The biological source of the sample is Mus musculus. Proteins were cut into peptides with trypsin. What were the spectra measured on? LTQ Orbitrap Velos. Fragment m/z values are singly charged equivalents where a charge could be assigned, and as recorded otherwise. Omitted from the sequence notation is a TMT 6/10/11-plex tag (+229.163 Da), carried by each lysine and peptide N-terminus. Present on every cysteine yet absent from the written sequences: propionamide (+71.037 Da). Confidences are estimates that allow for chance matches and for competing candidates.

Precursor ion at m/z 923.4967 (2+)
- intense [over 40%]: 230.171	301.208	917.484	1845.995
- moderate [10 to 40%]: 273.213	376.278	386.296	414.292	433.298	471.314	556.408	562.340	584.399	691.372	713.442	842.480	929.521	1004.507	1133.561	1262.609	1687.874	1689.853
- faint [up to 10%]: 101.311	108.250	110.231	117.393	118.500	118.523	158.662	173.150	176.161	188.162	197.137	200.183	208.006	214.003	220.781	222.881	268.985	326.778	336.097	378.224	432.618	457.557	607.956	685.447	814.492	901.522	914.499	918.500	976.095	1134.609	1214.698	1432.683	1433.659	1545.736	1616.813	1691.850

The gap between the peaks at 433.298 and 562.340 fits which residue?
The peaks are 129.042 apart, matching glutamate (E) with residue mass 129.043.

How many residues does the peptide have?
It contains 13 residues.

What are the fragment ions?
m/z 230.171: cleaved tag
m/z 273.213: a1
m/z 301.208: b1
m/z 376.278: y1
m/z 386.296: a2
m/z 414.292: b2
m/z 433.298: y2
m/z 471.314: b3
m/z 562.340: y3
m/z 584.399: b4
m/z 685.447: a5
m/z 691.372: y4
m/z 713.442: b5
m/z 814.492: a6
m/z 842.480: b6
m/z 901.522: a7
m/z 914.499: precursor-H2O²⁺
m/z 917.484: y6
m/z 929.521: b7
m/z 1004.507: y7
m/z 1133.561: y8
m/z 1262.609: y9
m/z 1432.683: y11
m/z 1845.995: precursor

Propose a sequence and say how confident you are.
ALGLEESPEEEGK
Match probability: 99%
Competing matches: -